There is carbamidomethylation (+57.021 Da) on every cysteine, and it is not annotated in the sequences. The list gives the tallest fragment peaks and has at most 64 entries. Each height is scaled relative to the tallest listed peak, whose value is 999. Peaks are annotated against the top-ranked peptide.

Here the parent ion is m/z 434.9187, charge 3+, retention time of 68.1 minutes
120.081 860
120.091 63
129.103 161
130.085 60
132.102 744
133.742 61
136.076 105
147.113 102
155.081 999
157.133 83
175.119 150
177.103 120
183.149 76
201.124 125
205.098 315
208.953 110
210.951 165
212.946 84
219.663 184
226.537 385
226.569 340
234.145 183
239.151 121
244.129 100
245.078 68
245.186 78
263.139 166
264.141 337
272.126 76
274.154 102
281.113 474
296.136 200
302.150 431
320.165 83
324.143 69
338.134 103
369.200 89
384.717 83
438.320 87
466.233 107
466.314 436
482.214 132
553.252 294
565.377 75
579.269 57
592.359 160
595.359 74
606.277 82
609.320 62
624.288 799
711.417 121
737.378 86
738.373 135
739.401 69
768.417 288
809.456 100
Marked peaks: y1 +K = 147.113 | y2 +S = 234.145 | y5 +DFL = 609.320 | y6 +E = 738.373 | b4 = 466.314 | b5 +V = 565.377 | b7 +ED = 809.456 | y1-H2O = 129.103 | y1-NH3 = 130.085 | b2-NH3 = 239.151 | b2-NH3(2+) = 120.081 | a4 = 438.320
Matches:
#1 VRPLVEDFLSK: 99%
Chemical formula: C60H99N15O17; Error: -0.1 ppm; Share of listed intensity explained: 21%; Cleavages seen: 6 of 10; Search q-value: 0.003; From protein: AI-2E family transporter (CBS1_07050, A0ABX5QSL9); Residues: 180-190; Taxon: Fervidobacterium changbaicum

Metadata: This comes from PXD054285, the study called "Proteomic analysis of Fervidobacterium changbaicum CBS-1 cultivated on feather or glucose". Sampled organism(s): Fervidobacterium changbaicum. Recorded for this sample: strain: CBS-1; genome: CP026721. Proteins were proteolysed with trypsin. The measurements were made on Orbitrap Exploris 480.